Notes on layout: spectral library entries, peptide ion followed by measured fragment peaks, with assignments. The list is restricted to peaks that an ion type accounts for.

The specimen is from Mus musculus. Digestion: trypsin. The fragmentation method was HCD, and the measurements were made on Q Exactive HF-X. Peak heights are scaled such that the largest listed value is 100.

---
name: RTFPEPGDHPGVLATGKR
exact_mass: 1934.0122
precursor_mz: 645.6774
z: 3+
mz_values: [155.081, 175.119, 186.123, 254.151, 270.110, 449.776, 461.286, 502.270, 509.301, 518.309, 519.243, 532.323, 596.282, 631.319, 636.817, 639.670, 652.858, 744.479, 785.383, 801.493, 880.951, 898.546, 900.416, 1037.477]
intensity_values: [15, 21, 8, 13, 10, 55, 10, 7, 6, 7, 38, 22, 16, 40, 14, 26, 29, 6, 6, 26, 6, 100, 80, 41]
ion: ["int. PG", "y1", "int. GK", "int. PGV", "int. PGD", "y9++", "y4", "b4", "y10-H2O++", "y10++", "b9++", "y5", "b11++", "b5", "b12-H2O++", "parent-H2O+++", "y13++", "y7", "b7", "y8", "b17++", "y9", "b8", "b9"]
Reliability: secure, 99%

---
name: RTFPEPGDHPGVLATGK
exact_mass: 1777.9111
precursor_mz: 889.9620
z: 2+
mz_values: [129.102, 147.113, 204.135, 254.150, 305.182, 367.235, 376.219, 405.224, 438.272, 489.304, 519.243, 588.370, 596.277, 631.319, 645.395, 645.816, 702.357, 737.875, 742.447, 779.393, 788.399, 807.911, 808.400, 816.910, 861.493, 879.506, 880.957, 881.457, 883.401, 900.421, 1009.484, 1037.480, 1148.605, 1191.543, 1262.624, 1290.621, 1403.707, 1474.749]
intensity_values: [7, 5, 10, 8, 27, 5, 30, 8, 9, 32, 9, 5, 22, 48, 10, 60, 54, 64, 81, 37, 22, 12, 9, 18, 11, 36, 55, 73, 7, 100, 6, 96, 25, 6, 7, 15, 12, 10]
ion: ["y1-H2O", "y1", "y2", "int. PGV", "y3", "int. PGVL", "y4", "b3", "int. PGVLA", "y5", "b9++", "y6", "b11++", "b5", "y7", "b12++", "b13++", "b14++", "y8", "b15-H2O++", "b15++", "b16-H2O++", "b16-NH3++", "b16++", "y9-H2O", "y9", "parent-H2O++", "parent-NH3++", "b8-NH3", "b8", "a9", "b9", "y12", "b11", "a12", "b12", "b13", "b14"]
Reliability: secure, 99%

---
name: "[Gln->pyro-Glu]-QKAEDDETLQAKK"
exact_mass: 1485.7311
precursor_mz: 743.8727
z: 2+
mz_values: [129.102, 130.085, 147.113, 200.137, 222.122, 240.134, 257.195, 275.208, 283.174, 293.161, 311.172, 346.245, 422.200, 440.212, 457.275, 474.306, 555.240, 587.377, 670.262, 688.435, 734.872, 799.297, 817.479, 882.337, 932.507, 1047.526, 1141.484, 1176.579, 1247.617]
intensity_values: [100, 12, 26, 13, 11, 40, 6, 23, 10, 23, 25, 27, 8, 27, 6, 15, 21, 13, 15, 20, 33, 6, 23, 7, 32, 38, 8, 21, 16]
ion: ["y1-H2O", "y1-NH3", "y1", "int. KA", "b2-H2O", "b2", "y2-H2O", "y2", "a3", "b3-H2O", "b3", "y3", "b4-H2O", "b4", "y4-NH3", "y4", "b5", "y5", "b6", "y6", "parent-H2O++", "b7", "y7", "b8-H2O", "y8", "y9", "b10", "y10", "y11"]
Reliability: secure, 99%

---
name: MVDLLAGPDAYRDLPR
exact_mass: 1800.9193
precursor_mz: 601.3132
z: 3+
mz_values: [136.075, 201.123, 203.121, 229.117, 231.115, 255.143, 342.199, 346.141, 385.256, 445.745, 580.294, 615.811, 672.358, 728.893, 786.408, 835.932]
intensity_values: [13, 14, 84, 13, 24, 9, 15, 54, 49, 26, 56, 83, 58, 19, 100, 16]
ion: ["Y immonium", "int. DL-CO", "a2", "int. DL", "b2", "y2-NH3", "int. DLL", "b3", "y3", "y7++", "y10++", "y11++", "y12++", "y13++", "y14++", "y15++"]
Reliability: secure, 99%

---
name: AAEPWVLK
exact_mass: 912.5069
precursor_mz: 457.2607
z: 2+
mz_values: [70.066, 72.081, 84.045, 84.081, 86.097, 102.055, 115.087, 129.102, 130.087, 143.082, 147.113, 159.091, 173.092, 201.087, 242.187, 256.145, 260.197, 272.124, 284.139, 321.702, 359.266, 383.208, 395.172, 413.180, 496.289, 545.345, 642.397, 753.426, 771.440]
intensity_values: [36, 32, 19, 56, 87, 45, 100, 59, 25, 98, 45, 31, 8, 15, 5, 8, 36, 6, 33, 15, 23, 40, 16, 6, 8, 5, 42, 7, 5]
ion: ["P immonium", "V immonium", "E-H2O immonium", "K-NH3 immonium", "L/I immonium", "E immonium", "a2", "y1-H2O", "y1-NH3", "b2", "y1", "W immonium", "int. AE-CO", "int. AE", "y2-H2O", "int. PW-CO", "y2", "b3", "int. PW", "y5++", "y3", "int. PWV", "int. EPW-H2O", "int. EPW", "int. PWVL", "y4", "y5", "y6-H2O", "y6"]
Reliability: secure, 99%